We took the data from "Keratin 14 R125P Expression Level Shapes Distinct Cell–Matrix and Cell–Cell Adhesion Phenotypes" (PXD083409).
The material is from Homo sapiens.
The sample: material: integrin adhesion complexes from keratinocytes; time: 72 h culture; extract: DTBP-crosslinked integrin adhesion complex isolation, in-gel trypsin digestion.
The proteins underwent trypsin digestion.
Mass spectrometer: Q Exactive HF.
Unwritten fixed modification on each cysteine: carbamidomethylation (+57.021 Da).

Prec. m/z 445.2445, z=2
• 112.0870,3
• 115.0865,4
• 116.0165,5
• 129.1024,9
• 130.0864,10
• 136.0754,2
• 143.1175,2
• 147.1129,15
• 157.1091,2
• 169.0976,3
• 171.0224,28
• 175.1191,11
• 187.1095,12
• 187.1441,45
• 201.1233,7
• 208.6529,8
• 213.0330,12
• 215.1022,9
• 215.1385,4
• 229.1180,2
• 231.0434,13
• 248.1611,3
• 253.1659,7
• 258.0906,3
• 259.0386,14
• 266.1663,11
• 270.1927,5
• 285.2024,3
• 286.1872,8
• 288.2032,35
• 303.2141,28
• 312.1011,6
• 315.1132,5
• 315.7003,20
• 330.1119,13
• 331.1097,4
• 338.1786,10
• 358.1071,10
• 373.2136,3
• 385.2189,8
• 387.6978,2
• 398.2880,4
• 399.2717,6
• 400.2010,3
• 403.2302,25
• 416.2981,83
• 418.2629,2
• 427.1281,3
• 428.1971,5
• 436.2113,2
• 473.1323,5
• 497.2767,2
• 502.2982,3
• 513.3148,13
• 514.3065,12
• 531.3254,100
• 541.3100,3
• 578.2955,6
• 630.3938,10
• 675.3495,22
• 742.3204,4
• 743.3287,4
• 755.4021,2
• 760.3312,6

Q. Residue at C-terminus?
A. Lysine [K].

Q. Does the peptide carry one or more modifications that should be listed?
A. None to report.

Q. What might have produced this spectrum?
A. TLPCGLTK
Conf.: very strong

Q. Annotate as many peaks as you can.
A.
147.1129,y1
248.1611,y2
418.2629,y4
578.2955,y5
675.3495,y6
338.1786,y6²⁺
215.1385,b2
129.1024,y1-H2O
130.0864,y1-NH3
201.1233,y4-NH3²⁺
187.1441,a2

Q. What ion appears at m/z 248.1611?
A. The peak at m/z 248.1611 is assigned to y2, which represents the last 2 residues (TK), charge 1+.

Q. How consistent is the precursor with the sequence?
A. With a calculated m/z of 445.2442, the error comes to +0.6 ppm.

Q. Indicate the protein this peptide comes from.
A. Laminin subunit gamma-2 (LAMC2, Q13753), residues 306 to 313.

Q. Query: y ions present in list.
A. y1, y2, y4, y5 and y6.